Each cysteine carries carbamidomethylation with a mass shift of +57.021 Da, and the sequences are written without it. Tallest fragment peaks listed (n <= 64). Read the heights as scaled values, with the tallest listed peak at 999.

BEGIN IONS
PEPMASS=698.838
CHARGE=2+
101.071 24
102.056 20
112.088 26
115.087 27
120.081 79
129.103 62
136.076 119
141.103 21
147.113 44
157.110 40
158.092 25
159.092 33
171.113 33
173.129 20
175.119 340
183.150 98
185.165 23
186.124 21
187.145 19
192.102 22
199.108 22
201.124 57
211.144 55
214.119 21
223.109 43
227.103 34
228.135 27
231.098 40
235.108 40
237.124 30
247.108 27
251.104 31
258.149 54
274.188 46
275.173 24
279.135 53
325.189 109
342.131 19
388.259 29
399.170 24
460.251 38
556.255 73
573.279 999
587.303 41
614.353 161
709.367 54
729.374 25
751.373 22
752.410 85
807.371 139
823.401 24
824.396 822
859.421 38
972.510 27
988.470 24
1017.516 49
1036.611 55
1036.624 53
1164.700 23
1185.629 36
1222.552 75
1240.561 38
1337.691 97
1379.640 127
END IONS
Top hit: RFLYEDPWDR
Assignment confidence: moderate, 65%
Neutral mass: 1395.661 Da
Assigned peaks:
- 102.056: immonium E
- 112.088: immonium R-NH3
- 120.081: immonium F
- 136.076: immonium Y
- 157.110: y(1)-H2O
- 158.092: y(1)-NH3
- 159.092: immonium W
- 175.119: y(1)
- 342.131: internal-EDP
- 399.170: internal-DPW
- 556.255: y(4)-NH3
- 573.279: y(4)
- 709.367: b(5)
- 807.371: b(6)-NH3
- 824.396: b(6)
- 1222.552: b(9)
- 1240.561: y(9)

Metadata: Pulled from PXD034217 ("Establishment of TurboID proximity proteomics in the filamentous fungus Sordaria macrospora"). Taxon: Sordaria macrospora. Sample conditions: material: mycelium; medium: Sordaria Westergaard's medium with 50 nM biotin and 40 mg/L arginine; time: 4 days growth; treatment: biotin boost 10 µM, 30 min; extract: biotin affinity purification (Strep-Tactin). Proteins were proteolysed with trypsin. Spectrometer: Q Exactive HF. Multiply charged fragments may be listed at their singly charged m/z, since the data were charge-deconvoluted.